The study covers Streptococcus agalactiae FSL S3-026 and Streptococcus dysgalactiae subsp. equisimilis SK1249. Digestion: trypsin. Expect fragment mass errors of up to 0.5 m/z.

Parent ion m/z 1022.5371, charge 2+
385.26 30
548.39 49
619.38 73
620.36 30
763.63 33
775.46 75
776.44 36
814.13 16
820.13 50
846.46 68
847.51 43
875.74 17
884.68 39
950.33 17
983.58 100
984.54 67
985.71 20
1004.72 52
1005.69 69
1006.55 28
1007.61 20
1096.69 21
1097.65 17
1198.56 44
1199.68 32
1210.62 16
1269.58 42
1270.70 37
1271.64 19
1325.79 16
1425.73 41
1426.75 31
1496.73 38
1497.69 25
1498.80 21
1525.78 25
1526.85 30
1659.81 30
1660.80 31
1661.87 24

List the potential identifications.
IYEISNNNIHAGVAYPIR (99%)

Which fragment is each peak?
  385.26 y3+
  548.39 y4+
  619.38 y5+
  620.36 y5+ isotope
  763.63 y14++
  775.46 y7+
  776.44 y7+ isotope
  820.13 y15++
  846.46 y8+
  847.51 y8+ isotope
  875.74 y16-H2O++
  884.68 y16++
  983.58 y9+
  984.54 y9+ isotope
  1096.69 y10+
  1097.65 y10+ isotope
  1198.56 b10+
  1199.68 b10+ isotope
  1210.62 y11+
  1269.58 b11+
  1270.70 b11+ isotope
  1425.73 b13+
  1426.75 b13+ isotope
  1496.73 b14+
  1497.69 b14+ isotope
  1525.78 y14+
  1526.85 y14+ isotope
  1659.81 b15+
  1660.80 b15+ isotope

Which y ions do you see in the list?
y3, y4, y5, y7, y8, y9, y10, y11, y14, y15 and y16.